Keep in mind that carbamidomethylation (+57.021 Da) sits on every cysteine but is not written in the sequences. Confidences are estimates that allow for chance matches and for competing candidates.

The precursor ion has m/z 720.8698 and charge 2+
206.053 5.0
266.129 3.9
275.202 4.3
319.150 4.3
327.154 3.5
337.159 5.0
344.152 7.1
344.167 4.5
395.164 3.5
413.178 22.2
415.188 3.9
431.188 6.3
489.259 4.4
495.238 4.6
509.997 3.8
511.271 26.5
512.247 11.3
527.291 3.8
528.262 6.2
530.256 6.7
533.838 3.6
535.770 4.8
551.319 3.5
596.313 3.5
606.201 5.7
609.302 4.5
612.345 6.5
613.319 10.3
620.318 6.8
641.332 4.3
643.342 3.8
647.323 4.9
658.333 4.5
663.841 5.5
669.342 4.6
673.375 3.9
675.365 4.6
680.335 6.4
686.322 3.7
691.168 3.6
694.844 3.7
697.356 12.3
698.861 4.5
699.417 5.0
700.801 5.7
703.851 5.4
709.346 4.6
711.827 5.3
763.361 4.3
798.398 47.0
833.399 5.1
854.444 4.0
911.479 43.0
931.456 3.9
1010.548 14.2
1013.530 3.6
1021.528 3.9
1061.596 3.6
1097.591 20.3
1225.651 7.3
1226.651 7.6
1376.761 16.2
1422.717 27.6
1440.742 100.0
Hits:
1) NTQSVLTWHQAR - confident
Modifications: none | Monoisotopic mass: 1439.7270 Da | Mass error: -1.3 ppm | Measured neutral mass: 1439.725 Da
Ion assignments:
int HQA: 337.159
b3: 344.152
b4-H2O: 413.178
b4: 431.188
y4: 511.271
b5-H2O: 512.247
b5: 530.256
y10²⁺: 613.319
b6: 643.342
y11²⁺: 663.841
y5-NH3: 680.335
y5: 697.356
y6: 798.398
y7: 911.479
y8: 1010.548
y9: 1097.591
y10: 1225.651
y10 iso1: 1226.651

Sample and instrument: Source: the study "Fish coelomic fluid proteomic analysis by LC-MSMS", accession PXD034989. Proteins were proteolysed with trypsin. Acquisition instrument: timsTOF Pro.